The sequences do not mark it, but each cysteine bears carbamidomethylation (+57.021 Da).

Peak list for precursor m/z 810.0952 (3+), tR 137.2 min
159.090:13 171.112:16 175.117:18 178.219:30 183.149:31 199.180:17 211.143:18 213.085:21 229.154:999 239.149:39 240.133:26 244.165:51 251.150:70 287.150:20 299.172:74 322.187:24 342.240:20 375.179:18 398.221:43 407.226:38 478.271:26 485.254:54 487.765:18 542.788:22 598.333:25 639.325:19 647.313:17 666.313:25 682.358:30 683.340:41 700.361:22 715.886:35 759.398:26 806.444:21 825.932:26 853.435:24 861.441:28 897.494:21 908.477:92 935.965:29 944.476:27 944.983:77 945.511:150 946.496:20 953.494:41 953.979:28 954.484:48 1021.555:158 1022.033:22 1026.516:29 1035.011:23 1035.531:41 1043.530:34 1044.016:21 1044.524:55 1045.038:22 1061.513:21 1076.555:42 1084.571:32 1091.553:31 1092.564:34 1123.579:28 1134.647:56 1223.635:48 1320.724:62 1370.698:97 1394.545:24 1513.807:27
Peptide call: QKTENVFVDEPLIHATTYIPL
P(correct): 0.90
Elemental formula: C112H174N26O34
Calculated monoisotopic mass: 2427.2686 Da
Explained intensity: 49%
Bonds covered: 8 of 20
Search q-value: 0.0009
Protein match: Kinectin (KTN1, Q86UP2)
Position in protein: 216-236
Organism: Homo sapiens
Observed mass: 2427.264 Da
Termini: one end was not made by the enzyme
Order not shown by the fragments: Q1-V6, F7-V8, E10-I13, T16-Y18, P20-L21
Fragment annotation: 229.154 y2, 251.150 IH internal, 954.484 b17-NH3²⁺ isotope, 1035.531 b18-NH3²⁺, 683.340 b6-NH3, 953.494 b17-H2O²⁺, 239.149 b2-H2O, 1043.530 b9-H2O, 1091.553 b19-H2O²⁺, 682.358 b6-H2O, 861.441 b15²⁺, 953.979 b17-NH3²⁺, 1513.807 b13, 825.932 b14²⁺, 240.133 b2-NH3, 322.187 IHA internal, 1035.011 b18-H2O²⁺, 700.361 b6, 1061.513 b9, 1044.016 b18²⁺, 897.494 y8-H2O, 946.496 b8, 342.240 y3, 211.143 y2-H2O

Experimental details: Sample: Homo sapiens. Recorded for this sample: material: retinal pigment epithelium, organelle-enriched fraction; clinical group: no AMD (Minnesota Grading System stage 1). Cleaved with trypsin. Instrument for these spectra: Orbitrap Fusion Lumos.